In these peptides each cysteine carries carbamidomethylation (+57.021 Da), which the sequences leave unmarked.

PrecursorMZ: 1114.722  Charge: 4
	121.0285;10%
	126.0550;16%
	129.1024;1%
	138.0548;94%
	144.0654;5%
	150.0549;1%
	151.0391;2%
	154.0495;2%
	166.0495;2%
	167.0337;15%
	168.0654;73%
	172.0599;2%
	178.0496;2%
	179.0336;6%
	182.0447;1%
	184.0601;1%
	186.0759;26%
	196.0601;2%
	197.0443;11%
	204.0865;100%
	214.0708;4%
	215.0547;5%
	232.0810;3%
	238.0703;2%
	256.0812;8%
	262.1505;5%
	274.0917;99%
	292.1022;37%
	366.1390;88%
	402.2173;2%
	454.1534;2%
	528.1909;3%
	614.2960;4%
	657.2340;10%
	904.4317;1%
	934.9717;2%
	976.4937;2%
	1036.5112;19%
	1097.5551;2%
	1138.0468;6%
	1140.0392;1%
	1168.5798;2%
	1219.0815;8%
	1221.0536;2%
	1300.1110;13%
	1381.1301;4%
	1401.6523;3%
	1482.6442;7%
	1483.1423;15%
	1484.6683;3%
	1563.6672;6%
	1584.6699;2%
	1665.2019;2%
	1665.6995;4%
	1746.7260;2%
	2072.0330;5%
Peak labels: 262.1505 y2 +SR, 402.2173 b3 +KLC, 614.2960 b5 +PD, 1097.5551 b9, 1168.5798 b10 +A, 138.0548 HexNAc fragment oxonium, 144.0654 HexNAc fragment oxonium, 168.0654 HexNAc-2H2O oxonium, 186.0759 HexNAc-H2O oxonium, 204.0865 HexNAc oxonium, 274.0917 NeuAc-H2O oxonium, 292.1022 NeuAc oxonium, 366.1390 HexHexNAc oxonium, 528.1909 Hex2HexNAc oxonium, 657.2340 HexHexNAcNeuAc oxonium, 934.9717 Y0^2, 1036.5112 Y1^2, 1138.0468 Y2^2, 1219.0815 Y3^2, 1300.1110 Y4^2, 1381.1301 Y5^2, 2072.0330 Y1
Best candidate: KLCPDCPLLAPLNDSR with an N-glycan of about 2587 Da, composition not settled
ID confidence: fairly confident
Measured neutral mass: 4454.859 Da

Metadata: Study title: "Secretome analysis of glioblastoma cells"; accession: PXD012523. Sample source (organism): Homo sapiens. Sample details: strain: LN308 glioblastoma cell line; material: conditioned medium (secretome); medium: serum-free DMEM; extract: ethanol-precipitated proteins, tryptic digest. Digest: trypsin. Instrument: Q Exactive (fragmentation by HCD).